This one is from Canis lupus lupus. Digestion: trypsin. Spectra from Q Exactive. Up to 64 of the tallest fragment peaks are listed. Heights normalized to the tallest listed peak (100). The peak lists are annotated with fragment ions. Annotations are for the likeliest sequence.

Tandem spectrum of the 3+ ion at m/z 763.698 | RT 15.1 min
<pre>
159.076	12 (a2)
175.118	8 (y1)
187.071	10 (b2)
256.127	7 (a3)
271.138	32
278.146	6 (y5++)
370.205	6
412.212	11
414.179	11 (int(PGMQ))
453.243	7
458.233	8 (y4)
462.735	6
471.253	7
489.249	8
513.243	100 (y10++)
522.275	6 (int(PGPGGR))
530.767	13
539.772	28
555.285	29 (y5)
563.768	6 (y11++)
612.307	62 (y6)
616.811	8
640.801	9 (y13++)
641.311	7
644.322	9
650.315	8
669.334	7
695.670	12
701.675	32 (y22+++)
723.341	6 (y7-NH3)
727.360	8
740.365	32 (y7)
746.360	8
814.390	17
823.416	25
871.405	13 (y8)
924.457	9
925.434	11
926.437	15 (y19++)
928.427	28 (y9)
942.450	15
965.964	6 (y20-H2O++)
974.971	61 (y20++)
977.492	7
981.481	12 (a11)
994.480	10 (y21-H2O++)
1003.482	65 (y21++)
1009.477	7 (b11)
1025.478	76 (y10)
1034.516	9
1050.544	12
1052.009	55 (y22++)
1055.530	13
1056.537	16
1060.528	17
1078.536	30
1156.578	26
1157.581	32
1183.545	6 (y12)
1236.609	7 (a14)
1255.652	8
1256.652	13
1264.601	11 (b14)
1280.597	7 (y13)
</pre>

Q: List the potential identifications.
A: GEPGPGGRPGFPGTPGMQGPPGER
Match confidence: 99%
Another precursor seems to contribute: AAQVTIQSSGTFSTK, charge 2, m/z 763.40; its peaks: b3 = 271.138 | b4 = 370.205 | b5 = 471.253 | y7 = 727.360 | y8 = 814.390 | y9 = 942.450 | y10 = 1055.530 | y11 = 1156.578 | y12 = 1255.652